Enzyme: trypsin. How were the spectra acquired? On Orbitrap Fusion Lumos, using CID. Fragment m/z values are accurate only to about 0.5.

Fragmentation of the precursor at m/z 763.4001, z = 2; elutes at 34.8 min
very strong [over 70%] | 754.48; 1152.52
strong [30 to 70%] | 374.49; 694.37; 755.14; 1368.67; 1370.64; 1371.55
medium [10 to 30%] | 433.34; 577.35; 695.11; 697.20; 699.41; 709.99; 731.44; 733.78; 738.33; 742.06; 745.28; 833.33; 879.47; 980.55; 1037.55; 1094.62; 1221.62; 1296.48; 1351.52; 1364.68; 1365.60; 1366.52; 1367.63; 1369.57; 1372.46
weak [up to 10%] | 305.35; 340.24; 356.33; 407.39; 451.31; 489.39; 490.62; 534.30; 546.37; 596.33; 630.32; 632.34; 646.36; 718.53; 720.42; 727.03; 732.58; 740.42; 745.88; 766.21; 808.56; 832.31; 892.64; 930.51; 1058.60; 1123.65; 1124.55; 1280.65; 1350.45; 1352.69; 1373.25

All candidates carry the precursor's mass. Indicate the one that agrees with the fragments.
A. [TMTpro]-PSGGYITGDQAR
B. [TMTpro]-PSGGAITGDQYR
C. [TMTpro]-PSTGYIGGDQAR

[TMTpro]-PSGGYITGDQAR, candidate A.

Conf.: 0.99
Ions assigned:
y3-H2O: 356.33
b3 or y5: 546.37
y6-NH3: 630.32
prec-H2O^2+: 754.48
b6: 879.47
b7 or y9: 980.55
y10 or b8: 1037.55
y11: 1124.55
b9: 1152.52
b10: 1280.65